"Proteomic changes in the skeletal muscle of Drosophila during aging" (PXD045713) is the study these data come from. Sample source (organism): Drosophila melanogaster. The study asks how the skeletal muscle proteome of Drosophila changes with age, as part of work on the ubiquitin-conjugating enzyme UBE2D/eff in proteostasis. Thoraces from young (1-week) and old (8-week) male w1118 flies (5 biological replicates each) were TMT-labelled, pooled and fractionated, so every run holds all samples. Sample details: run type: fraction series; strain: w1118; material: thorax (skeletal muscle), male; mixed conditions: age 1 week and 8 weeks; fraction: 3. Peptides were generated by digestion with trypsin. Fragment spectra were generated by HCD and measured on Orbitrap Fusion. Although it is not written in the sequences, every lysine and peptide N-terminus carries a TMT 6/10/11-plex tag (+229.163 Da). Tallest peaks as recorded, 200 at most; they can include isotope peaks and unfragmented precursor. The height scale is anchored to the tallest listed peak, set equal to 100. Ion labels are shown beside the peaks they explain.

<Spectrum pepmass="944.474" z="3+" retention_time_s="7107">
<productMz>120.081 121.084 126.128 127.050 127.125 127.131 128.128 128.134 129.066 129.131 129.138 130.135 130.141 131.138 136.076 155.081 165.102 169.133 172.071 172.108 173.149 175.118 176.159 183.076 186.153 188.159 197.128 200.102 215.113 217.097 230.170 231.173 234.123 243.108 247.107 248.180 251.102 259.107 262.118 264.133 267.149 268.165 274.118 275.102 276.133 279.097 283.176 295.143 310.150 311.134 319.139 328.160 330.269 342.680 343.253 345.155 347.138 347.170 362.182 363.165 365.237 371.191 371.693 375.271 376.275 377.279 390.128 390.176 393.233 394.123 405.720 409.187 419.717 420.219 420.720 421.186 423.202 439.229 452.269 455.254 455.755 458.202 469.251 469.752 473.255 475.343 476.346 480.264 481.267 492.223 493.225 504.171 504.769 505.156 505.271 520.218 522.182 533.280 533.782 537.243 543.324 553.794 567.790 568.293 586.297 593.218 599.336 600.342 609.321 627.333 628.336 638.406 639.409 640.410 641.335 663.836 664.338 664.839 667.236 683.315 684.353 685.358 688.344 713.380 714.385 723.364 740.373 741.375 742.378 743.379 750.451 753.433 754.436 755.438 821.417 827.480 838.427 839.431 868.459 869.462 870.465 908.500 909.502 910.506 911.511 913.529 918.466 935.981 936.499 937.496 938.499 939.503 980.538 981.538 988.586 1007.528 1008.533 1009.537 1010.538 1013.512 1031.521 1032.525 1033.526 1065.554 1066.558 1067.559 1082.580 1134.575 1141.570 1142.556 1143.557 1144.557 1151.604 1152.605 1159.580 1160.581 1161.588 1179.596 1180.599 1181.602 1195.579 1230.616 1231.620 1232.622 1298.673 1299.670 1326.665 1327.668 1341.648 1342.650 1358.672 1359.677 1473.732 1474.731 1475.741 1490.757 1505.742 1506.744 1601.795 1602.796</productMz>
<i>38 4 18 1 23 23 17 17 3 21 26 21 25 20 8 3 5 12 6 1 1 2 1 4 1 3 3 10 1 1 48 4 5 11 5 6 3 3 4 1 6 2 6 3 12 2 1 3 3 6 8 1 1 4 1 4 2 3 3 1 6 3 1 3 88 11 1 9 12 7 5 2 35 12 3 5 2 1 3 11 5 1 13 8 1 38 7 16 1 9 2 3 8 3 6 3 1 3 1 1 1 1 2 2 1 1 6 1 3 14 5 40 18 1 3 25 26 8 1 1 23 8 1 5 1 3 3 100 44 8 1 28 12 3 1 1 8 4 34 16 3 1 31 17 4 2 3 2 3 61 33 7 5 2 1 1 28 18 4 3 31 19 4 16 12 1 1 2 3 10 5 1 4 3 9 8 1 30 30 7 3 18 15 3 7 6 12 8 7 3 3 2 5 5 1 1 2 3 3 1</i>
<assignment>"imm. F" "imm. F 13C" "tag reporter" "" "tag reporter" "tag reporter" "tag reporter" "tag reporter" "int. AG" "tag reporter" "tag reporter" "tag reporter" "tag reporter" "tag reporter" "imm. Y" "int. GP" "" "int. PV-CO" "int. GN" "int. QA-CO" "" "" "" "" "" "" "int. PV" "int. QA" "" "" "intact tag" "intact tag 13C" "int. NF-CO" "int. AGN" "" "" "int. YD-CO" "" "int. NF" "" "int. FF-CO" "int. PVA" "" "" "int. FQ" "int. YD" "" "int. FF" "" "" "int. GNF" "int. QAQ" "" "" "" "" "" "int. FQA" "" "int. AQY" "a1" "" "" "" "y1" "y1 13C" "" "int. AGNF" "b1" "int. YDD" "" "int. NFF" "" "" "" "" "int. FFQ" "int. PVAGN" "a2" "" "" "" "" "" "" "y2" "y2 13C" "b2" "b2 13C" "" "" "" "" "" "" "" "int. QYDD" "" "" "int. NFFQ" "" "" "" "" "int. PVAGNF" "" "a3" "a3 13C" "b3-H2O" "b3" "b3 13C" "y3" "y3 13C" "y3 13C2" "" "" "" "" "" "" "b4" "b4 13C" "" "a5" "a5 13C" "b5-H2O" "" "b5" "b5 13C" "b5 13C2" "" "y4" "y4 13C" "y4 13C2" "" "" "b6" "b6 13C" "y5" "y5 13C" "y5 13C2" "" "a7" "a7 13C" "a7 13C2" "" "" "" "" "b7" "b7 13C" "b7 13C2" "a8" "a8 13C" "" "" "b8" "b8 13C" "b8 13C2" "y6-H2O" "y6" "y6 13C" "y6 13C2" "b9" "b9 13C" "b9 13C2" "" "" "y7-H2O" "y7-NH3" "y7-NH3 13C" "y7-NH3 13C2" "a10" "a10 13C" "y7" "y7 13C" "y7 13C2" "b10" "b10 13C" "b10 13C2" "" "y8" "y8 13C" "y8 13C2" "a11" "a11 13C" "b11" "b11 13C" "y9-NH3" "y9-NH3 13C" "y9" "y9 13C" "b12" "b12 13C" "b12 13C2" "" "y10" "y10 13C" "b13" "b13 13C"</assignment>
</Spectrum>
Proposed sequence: YSFGGPVAGNFFQAQYDDYVK
Probability: 0.99
Formula: C128[13C]8H189N27[15N]2O37; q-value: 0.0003; From protein: LP12095p (Pebp1, Q9VD01); Residues: 149-169; Protein's organism: Drosophila melanogaster; Neutral mass: 2830.400 Da; Order not fixed by the main ion series: none